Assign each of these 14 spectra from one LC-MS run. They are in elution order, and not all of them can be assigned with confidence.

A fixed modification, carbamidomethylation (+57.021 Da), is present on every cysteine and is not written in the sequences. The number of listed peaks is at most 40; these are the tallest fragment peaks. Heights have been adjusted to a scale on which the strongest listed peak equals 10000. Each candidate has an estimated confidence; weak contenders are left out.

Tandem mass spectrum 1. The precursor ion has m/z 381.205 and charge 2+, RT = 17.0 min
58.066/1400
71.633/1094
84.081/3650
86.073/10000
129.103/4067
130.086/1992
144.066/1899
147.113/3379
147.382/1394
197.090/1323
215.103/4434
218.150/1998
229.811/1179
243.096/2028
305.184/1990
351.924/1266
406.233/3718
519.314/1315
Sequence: (ac)-AEITSAK
Assignment confidence: firm
Other possibilities: none
Modified residues: acetylation on the N-terminus
Theoretical neutral mass: 760.3967 Da
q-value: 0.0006
Order not fixed by the main ion series: A1-E2
Identified fragments: y1+ +K = 147.113, y2+ +A = 218.150, y3+ +S = 305.184, y4+ +T = 406.233, y5+ +I = 519.314, b2+ +(ac)-AE = 243.096, y1-H2O+ = 129.103, y1-NH3+ = 130.086, a2+ = 215.103, Imm-K-NH3 = 84.081

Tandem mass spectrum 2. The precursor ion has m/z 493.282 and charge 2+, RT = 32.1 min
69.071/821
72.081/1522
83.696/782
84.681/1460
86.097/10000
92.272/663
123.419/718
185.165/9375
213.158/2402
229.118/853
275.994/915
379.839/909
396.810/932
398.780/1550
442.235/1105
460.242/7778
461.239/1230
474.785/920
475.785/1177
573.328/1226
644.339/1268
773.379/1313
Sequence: IVEALPSEK
Assignment confidence: good
Other possibilities: none
Modified residues: none
Theoretical neutral mass: 984.5492 Da
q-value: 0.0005
Order not fixed by the main ion series: I1-V2, E3-A4, P6-K9
Identified fragments: y4+ = 460.242, y5+ +L = 573.328, b2+ +IV = 213.158, y4-H2O+ = 442.235, a2+ = 185.165, internal-VE = 229.118, Imm-V = 72.081, Imm-L/I = 86.097

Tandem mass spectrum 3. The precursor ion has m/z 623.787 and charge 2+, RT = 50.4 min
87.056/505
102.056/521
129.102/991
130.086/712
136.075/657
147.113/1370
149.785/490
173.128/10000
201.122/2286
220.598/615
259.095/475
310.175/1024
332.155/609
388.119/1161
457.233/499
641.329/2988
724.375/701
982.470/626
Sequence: SLEEM(ox)PSFYK
Assignment confidence: good
Other possibilities: none
Modified residues: oxidation on M5
Theoretical neutral mass: 1245.5587 Da
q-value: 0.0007
Order not fixed by the main ion series: S1-L2, E3-M5, P6-F8
Identified fragments: y1+ +K = 147.113, y2+ +Y = 310.175, y5+ +PSF = 641.329, b2+ +SL = 201.122, y1-H2O+ = 129.102, y1-NH3+ = 130.086, a2+ = 173.128, Imm-E = 102.056, Imm-Y = 136.075

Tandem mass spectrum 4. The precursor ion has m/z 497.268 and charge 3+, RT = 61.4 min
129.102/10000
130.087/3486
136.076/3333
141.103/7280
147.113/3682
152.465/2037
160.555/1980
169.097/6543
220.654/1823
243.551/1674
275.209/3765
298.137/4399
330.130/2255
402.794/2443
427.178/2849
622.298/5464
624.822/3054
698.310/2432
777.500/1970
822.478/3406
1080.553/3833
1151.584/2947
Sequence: AGLPAEEAEAYLKK
Assignment confidence: good
Other possibilities: none
Modified residues: none
Theoretical neutral mass: 1488.7824 Da
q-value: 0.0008
Order not fixed by the main ion series: A1-L3, A8-L12
Identified fragments: y1+ +K = 147.113, y2+ +K = 275.209, y7+ = 822.478, y9+ +EE = 1080.553, y10+ +A = 1151.584, y11++ +P = 624.822, y1-H2O+ = 129.102, y1-NH3+ = 130.087, internal-PAE = 298.137, internal-AEE = 330.130, internal-PAEE = 427.178, Imm-Y = 136.076

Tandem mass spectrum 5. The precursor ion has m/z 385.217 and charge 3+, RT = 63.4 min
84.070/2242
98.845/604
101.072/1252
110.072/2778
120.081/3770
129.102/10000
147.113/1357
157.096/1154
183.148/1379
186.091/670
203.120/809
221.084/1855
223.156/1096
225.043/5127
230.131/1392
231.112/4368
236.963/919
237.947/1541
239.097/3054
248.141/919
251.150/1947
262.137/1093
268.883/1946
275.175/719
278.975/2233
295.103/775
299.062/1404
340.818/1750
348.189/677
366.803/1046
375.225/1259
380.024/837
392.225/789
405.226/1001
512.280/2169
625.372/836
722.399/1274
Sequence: GVQFPIHLDK
Assignment confidence: firm
Other possibilities: none
Modified residues: none
Theoretical neutral mass: 1152.6291 Da
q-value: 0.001
Order not fixed by the main ion series: G1-V2, Q3-P5
Identified fragments: y1+ +K = 147.113, y2+ +D = 262.137, y3+ +L = 375.225, y4+ +H = 512.280, y5+ +I = 625.372, b2+ +GV = 157.096, a2+ = 129.102, Imm-Q = 101.072, Imm-H = 110.072, Imm-F = 120.081

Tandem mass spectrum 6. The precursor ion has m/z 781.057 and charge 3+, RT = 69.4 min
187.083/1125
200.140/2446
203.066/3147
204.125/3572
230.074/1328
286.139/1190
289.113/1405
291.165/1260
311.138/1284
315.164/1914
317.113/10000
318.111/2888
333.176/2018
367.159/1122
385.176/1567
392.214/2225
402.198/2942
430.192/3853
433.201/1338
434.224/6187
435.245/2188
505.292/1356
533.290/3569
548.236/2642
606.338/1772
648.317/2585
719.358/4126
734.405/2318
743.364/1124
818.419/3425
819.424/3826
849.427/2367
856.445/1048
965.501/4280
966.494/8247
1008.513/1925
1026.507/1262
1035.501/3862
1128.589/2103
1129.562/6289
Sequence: IYEIHSLSTYVGEDGATLTGSK
Assignment confidence: good
Other possibilities: none
Modified residues: none
Theoretical neutral mass: 2340.1485 Da
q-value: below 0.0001
Order not fixed by the main ion series: I1-S6, S8-V11, G12-E13, G15-A16, G20-K22
Identified fragments: y3+ +GSK = 291.165, y4+ +T = 392.214, y5+ +L = 505.292, y6+ +T = 606.338, y8+ +GA = 734.405, y9+ +D = 849.427, y11+ +GE = 1035.501, b6+ = 743.364, b7+ +L = 856.445, b9-H2O+ = 1026.507

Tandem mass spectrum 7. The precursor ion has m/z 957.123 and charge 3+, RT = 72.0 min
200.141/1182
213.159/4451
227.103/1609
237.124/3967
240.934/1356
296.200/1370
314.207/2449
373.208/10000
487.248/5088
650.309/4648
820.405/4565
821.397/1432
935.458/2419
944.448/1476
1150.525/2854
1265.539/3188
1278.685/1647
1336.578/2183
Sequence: LVTYGDEWKDVNLADSQDGLYNPEK
Assignment confidence: good
Other possibilities: none
Modified residues: none
Theoretical neutral mass: 2868.3454 Da
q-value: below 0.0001
Order not fixed by the main ion series: L1-V2, Y4-L13, S16-Q17, G19-L20, P23-K25
Identified fragments: y3+ +PEK = 373.208, y4+ +N = 487.248, y5+ +Y = 650.309, y7+ +GL = 820.405, y8+ +D = 935.458, y10+ +SQ = 1150.525, y11+ +D = 1265.539, y12+ +A = 1336.578, b2+ +LV = 213.159, b3+ +T = 314.207, y17-H2O++ = 944.448, b3-H2O+ = 296.200, internal-PE = 227.103

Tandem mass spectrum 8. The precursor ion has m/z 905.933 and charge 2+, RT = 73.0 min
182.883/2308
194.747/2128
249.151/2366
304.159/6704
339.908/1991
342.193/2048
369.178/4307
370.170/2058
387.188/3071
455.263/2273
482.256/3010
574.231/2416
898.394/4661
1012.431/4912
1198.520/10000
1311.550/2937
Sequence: GTIDLIWNGYSATDER
Assignment confidence: good
Other possibilities: none
Modified residues: none
Theoretical neutral mass: 1809.8533 Da
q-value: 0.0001
Order not fixed by the main ion series: G1-D4, G9-D14, E15-R16
Identified fragments: y2+ +ER = 304.159, y8+ = 898.394, y9+ +N = 1012.431, y10+ +W = 1198.520, b4+ = 387.188, b4-H2O+ = 369.178, b5-H2O+ = 482.256

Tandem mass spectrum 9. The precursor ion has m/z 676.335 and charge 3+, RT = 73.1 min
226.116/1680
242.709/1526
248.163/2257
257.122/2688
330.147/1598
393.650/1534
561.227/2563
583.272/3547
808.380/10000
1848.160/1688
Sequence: AANADFFIQQLPQGYDTK
Assignment confidence: tentative
Other possibilities: none
Identified fragments: y2+ +TK = 248.163, y5+ +GYD = 583.272, y7+ +PQ = 808.380, b3+ +AAN = 257.122, internal-PQGYD = 561.227

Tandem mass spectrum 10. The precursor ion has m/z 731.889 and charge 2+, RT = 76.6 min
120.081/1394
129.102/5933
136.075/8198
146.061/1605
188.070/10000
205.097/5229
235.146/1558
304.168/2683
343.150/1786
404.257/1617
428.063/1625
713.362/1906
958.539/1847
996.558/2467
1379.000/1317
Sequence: QKNVGGEVIAYVW
Assignment confidence: good
Other possibilities: none
Modified residues: none
Theoretical neutral mass: 1461.7616 Da
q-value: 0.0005
Order not fixed by the main ion series: Q1-E7, V8-A10
Identified fragments: y1+ +W = 205.097, y2+ +V = 304.168, b7+ = 713.362, b10+ +VIA = 996.558, Imm-Y = 136.075

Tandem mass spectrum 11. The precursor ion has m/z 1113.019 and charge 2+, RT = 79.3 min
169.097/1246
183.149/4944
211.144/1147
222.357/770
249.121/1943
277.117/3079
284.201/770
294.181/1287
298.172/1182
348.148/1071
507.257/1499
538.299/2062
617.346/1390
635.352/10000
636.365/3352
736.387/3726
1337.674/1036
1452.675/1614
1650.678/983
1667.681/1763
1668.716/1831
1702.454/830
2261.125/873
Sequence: FEAPISQDEDELDTPPFFK
Assignment confidence: good
Other possibilities: none
Modified residues: none
Theoretical neutral mass: 2224.0212 Da
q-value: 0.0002
Order not fixed by the main ion series: F1-E2, A3-T14, P16-F17, F18-K19
Identified fragments: y2+ +FK = 294.181, y4+ +PF = 538.299, y5+ +P = 635.352, b2+ +FE = 277.117, a2+ = 249.121, internal-AP = 169.097, internal-PI-CO = 183.149, internal-PI = 211.144

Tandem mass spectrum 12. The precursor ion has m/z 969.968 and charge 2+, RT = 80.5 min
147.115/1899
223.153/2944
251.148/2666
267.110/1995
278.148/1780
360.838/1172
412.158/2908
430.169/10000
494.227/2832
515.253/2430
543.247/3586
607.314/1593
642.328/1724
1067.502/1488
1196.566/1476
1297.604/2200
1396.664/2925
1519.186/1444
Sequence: YEHLVTEFNQALSEMK
Assignment confidence: good
Other possibilities: none
Modified residues: none
Theoretical neutral mass: 1937.9193 Da
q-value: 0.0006
Order not fixed by the main ion series: Y1-H3, F8-A11, S13-E14
Identified fragments: y1+ +K = 147.115, y2+ +M = 278.148, y4+ +SE = 494.227, y5+ +L = 607.314, y9+ = 1067.502, y10+ +E = 1196.566, y11+ +T = 1297.604, y12+ +V = 1396.664, b3+ +YEH = 430.169, b4+ +L = 543.247, b5+ +V = 642.328, b3-H2O+ = 412.158, internal-HL-CO = 223.153, internal-HL = 251.148, internal-EH = 267.110

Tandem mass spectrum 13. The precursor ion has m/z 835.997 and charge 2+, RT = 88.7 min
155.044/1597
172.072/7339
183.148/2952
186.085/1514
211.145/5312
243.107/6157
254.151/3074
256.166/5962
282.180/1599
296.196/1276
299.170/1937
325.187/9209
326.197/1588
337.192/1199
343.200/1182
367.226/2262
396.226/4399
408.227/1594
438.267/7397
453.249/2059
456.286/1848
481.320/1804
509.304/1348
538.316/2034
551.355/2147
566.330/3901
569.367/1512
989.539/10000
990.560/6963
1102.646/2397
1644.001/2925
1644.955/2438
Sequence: AALLSIIPGLGQIYNK
Assignment confidence: good
Other possibilities: AALSLIIPGLGQIYNK - speculative
Modified residues: none
Theoretical neutral mass: 1669.9767 Da
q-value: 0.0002
Order not fixed by the main ion series: A1-L3, L4-S5, P8-K16
Identified fragments for the leading candidate: y9+ = 989.539, y10+ +I = 1102.646, b3+ +AAL = 256.166, b5+ +LS = 456.286, b6+ +I = 569.367, b5-H2O+ = 438.267, b6-H2O+ = 551.355, internal-LGQ = 299.170, internal-PGLG = 325.187, internal-PGLGQ = 453.249, internal-PGLGQI = 566.330

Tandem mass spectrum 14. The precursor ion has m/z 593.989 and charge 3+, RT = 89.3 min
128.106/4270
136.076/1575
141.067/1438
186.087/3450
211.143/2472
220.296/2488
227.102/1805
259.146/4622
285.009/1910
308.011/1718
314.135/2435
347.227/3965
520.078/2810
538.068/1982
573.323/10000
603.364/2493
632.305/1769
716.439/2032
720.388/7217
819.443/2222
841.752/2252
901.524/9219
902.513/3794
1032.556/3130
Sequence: ANYLTDLGLVFPESLK
Assignment confidence: good
Other possibilities: none
Modified residues: none
Theoretical neutral mass: 1778.9455 Da
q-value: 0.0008
Order not fixed by the main ion series: A1-N2, Y3-V10, P12-E13, S14-K16
Identified fragments: y3+ +SLK = 347.227, y5+ +PE = 573.323, y6+ +F = 720.388, b2+ +AN = 186.087, internal-PES = 314.135, Imm-Y = 136.076

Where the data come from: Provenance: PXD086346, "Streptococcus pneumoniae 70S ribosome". The origin of the sample is Streptococcus pneumoniae TIGR4. The study checks for ribosomal protein bL27 and its N-terminal processing in purified 70S ribosomes of Streptococcus pneumoniae. Ribosomes from wild-type TIGR4 are compared with those from a TIGR4 mutant lacking the Prp protease, one run each. Experimental condition: strain: TIGR4; material: purified 70S ribosome; genotype: wild type; extract: in-gel trypsin digest, three gel slices. Digestion of the proteins employed trypsin. The measurements were made on Q Exactive HF.